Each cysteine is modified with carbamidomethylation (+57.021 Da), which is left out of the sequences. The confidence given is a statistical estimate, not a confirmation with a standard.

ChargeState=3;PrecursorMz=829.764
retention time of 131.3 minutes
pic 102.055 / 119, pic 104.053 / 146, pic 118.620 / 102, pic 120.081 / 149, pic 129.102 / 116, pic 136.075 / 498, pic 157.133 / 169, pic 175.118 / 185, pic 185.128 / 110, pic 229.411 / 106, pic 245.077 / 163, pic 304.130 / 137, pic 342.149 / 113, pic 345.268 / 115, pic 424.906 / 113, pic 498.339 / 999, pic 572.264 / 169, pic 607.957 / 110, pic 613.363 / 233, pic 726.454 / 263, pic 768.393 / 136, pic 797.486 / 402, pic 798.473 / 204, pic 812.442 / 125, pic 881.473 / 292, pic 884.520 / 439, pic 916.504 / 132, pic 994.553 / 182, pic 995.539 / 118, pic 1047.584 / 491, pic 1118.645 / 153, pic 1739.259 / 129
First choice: ALSNDAPVLLMDEAYSALDPLIR
Probability correct: 0.99
Intensity explained: 72%
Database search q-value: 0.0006
Measured neutral mass: 2486.270 Da
Residues whose order the peaks leave open: A1-L2, S3-A6, P7-V8, M11-A14, P20-I22
Identified fragments:
102.055: Imm-E
104.053: Imm-M
136.075: Imm-Y
157.133: a2+
175.118: y1+
185.128: b2+
245.077: DE internal
498.339: y4+
572.264: b6+
613.363: y5+
726.454: y6+
768.393: b8+
797.486: y7+
881.473: b9+
884.520: y8+
994.553: b10+
1047.584: y9+

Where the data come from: The peptides result from digestion with trypsin. Recorded with HCD fragmentation (instrument: Orbitrap Exploris 480).